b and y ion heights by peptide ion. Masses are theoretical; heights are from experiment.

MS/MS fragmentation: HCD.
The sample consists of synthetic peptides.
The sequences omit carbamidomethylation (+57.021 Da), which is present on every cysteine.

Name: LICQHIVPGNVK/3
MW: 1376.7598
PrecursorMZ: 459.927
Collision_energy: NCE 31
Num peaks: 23
147.113 58 y(1)
209.126 5 y(4)^2
227.175 32 b(2)
246.181 14 y(2)
257.653 6 y(5)^2
326.665 15 b(5)^2
387.206 2 b(3)
417.246 7 y(4)
432.259 40 y(8)^2
481.268 8 b(8)^2
496.288 16 y(9)^2
514.298 100 y(5)
576.303 84 y(10)^2
613.367 62 y(6)
616.334 6 b(11)^2
632.845 41 y(11)^2
652.324 23 b(5)
726.451 18 y(7)
765.408 3 b(6)
863.510 29 y(8)
864.476 6 b(7)
991.568 1 y(9)
1132.593 1 b(10)

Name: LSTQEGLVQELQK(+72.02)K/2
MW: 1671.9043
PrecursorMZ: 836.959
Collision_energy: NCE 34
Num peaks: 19
147.113 35 y(1)
201.123 45 b(2)
302.171 14 b(3)
347.229 66 y(2)
430.230 7 b(4)
475.287 28 y(3)
559.272 8 b(5)
588.372 48 y(4)
616.294 7 b(6)
717.414 36 y(5)
729.378 4 b(7)
828.446 46 b(8)
845.473 61 y(6)
944.541 79 y(7)
1057.625 15 y(8)
1085.547 6 b(10)
1114.647 100 y(9)
1243.689 53 y(10)
1371.748 6 y(11)

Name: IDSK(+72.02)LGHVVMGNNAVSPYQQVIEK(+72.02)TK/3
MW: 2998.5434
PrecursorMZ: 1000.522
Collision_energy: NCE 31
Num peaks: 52
147.113 19 y(1)
229.118 15 b(2)
248.160 27 y(2)
315.179 1 b(5)^2
316.150 5 b(3)
395.239 2 y(6)^2
448.277 27 y(3)
459.269 3 y(7)^2
461.753 4 b(8)^2
511.287 4 b(9)^2
516.266 8 b(4)
523.298 2 y(8)^2
576.808 2 b(10)^2
577.319 40 y(4)
604.830 4 y(9)^2
629.350 3 b(5)
653.356 82 y(10)^2
662.340 9 b(12)^2
686.372 1 b(6)
690.403 42 y(5)
696.872 71 y(11)^2
719.361 35 b(13)^2
754.880 83 b(14)^2
789.472 27 y(6)
804.414 9 b(15)^2
823.431 12 b(7)
847.930 14 b(16)^2
896.457 1 b(17)^2
917.530 23 y(7)
922.499 23 b(8)
977.988 2 b(18)^2
1021.568 49 b(9)
1039.533 1 y(18)^2
1045.589 19 y(8)
1106.047 1 b(20)^2
1152.608 26 b(10)
1186.107 3 y(21)^2
1208.652 11 y(9)
1276.644 2 b(23)^2
1305.705 93 y(10)
1323.673 5 b(12)
1376.702 4 b(24)^2
1392.737 100 y(11)
1437.715 6 b(13)
1491.805 21 y(12)
1508.753 15 b(14)
1562.842 4 y(13)
1607.821 20 b(15)
1694.853 13 b(16)
1791.906 1 b(17)
1847.950 1 y(16)
1954.969 1 b(18)

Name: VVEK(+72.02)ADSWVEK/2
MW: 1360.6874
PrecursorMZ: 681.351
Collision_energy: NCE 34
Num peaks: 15
147.113 35 y(1)
199.144 65 b(2)
276.155 32 y(2)
328.187 10 b(3)
375.224 29 y(3)
401.203 4 b(7)^2
517.761 6 y(8)^2
528.303 7 b(4)
561.303 16 y(4)
648.335 50 y(5)
763.362 45 y(6)
834.399 100 y(7)
1034.515 39 y(8)
1163.558 77 y(9)
1262.626 10 y(10)

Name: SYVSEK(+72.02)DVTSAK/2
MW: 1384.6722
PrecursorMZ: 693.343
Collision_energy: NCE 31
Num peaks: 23
147.113 9 y(1)
218.150 4 y(2)
251.103 100 b(2)
305.182 16 y(3)
350.171 10 b(3)
383.685 1 b(6)^2
406.230 15 y(4)
410.724 1 y(7)^2
437.203 4 b(4)
475.245 2 y(8)^2
505.298 8 y(5)
518.761 6 y(9)^2
566.246 1 b(5)
568.296 5 y(10)^2
620.325 17 y(6)
649.827 1 y(11)^2
766.362 12 b(6)
820.441 19 y(7)
949.484 16 y(8)
980.457 1 b(8)
1036.516 68 y(9)
1135.584 23 y(10)
1298.647 1 y(11)

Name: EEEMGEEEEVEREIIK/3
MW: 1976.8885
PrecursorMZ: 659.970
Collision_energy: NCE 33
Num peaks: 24
147.113 29 y(1)
187.144 10 y(3)^2
259.092 17 b(2)
260.197 18 y(2)
373.281 3 y(3)
388.135 7 b(3)
443.771 3 y(7)^2
502.324 1 y(4)
508.293 6 y(8)^2
572.814 9 y(9)^2
637.335 29 y(10)^2
658.425 6 y(5)
701.857 14 y(11)^2
730.367 100 y(12)^2
787.467 8 y(6)
795.888 43 y(13)^2
834.282 2 b(7)
860.409 18 y(14)^2
886.536 9 y(7)
924.930 2 y(15)^2
1015.578 10 y(8)
1144.621 9 y(9)
1273.663 6 y(10)
1459.728 3 y(12)

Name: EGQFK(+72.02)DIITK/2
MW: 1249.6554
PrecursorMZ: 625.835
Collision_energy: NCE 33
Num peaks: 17
147.113 38 y(1)
187.071 5 b(2)
248.160 100 y(2)
315.130 21 b(3)
361.245 50 y(3)
395.239 5 y(6)^2
462.198 2 b(4)
468.774 16 y(7)^2
474.329 30 y(4)
589.356 88 y(5)
662.314 2 b(5)
777.341 2 b(6)
789.472 82 y(6)
890.425 3 b(7)
936.540 88 y(7)
1064.599 4 y(8)
1121.620 5 y(9)

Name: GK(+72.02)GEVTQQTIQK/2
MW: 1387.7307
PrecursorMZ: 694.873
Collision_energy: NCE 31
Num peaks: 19
147.113 33 y(1)
258.145 100 b(2)
275.171 16 y(2)
315.166 29 b(3)
388.255 11 y(3)
444.209 28 b(4)
489.303 21 y(4)
501.249 28 b(9)^2
566.304 1 y(10)^2
617.362 23 y(5)
644.325 2 b(6)
666.362 3 y(11)^2
745.420 5 y(6)
772.384 3 b(7)
846.468 66 y(7)
945.536 34 y(8)
1074.579 11 y(9)
1114.574 16 b(10)
1131.600 67 y(10)

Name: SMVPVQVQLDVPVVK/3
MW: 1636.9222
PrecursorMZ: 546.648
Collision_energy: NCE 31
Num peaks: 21
147.113 20 y(1)
173.128 15 y(3)^2
219.080 100 b(2)
246.181 17 y(2)
318.148 28 b(3)
328.703 1 y(6)^2
345.250 2 y(3)
415.201 13 b(4)
442.302 80 y(4)
514.269 9 b(5)
541.371 15 y(5)
642.328 10 b(6)
656.398 38 y(6)
660.898 2 y(12)^2
710.432 5 y(13)^2
741.396 1 b(7)
769.482 52 y(7)
897.540 17 y(8)
996.609 7 y(9)
1124.667 2 y(10)
1223.736 1 y(11)